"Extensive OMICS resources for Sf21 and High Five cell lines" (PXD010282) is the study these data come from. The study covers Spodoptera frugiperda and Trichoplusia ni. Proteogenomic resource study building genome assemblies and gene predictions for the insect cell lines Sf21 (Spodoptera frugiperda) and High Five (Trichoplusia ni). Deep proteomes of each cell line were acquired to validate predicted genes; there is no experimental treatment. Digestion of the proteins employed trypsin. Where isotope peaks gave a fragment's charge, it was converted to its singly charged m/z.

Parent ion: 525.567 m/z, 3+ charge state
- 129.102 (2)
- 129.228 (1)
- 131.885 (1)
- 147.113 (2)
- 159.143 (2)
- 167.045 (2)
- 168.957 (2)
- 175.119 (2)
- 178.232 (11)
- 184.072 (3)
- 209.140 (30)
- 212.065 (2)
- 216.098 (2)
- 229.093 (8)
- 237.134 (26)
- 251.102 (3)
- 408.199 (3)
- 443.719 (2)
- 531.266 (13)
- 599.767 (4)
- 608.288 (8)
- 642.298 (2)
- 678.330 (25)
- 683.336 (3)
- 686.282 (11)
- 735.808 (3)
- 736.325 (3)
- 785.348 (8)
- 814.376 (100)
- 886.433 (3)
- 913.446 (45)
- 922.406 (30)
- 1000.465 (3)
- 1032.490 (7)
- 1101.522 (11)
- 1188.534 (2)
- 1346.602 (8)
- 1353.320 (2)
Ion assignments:
- 175.119: y1 +R
- 531.266: y5
- 678.330: y6 +F
- 408.199: y7++ +H
- 886.433: y8 +A
- 443.719: y8++
- 1000.465: y9 +N
- 1101.522: y10 +T
- 608.288: y11++ +N
- 1346.602: y12 +M
- 229.093: b2 +NN
- 599.767: y11-NH3++
- 212.065: b2-NH3
Sequence: NNMNTNAHFGQGNR
Confidence: 99%
Competing matches: none
Modifications: none | Calculated monoisotopic mass: 1573.6804 Da | Share of listed intensity explained: 23% | Cleavages seen: 9 of 13 | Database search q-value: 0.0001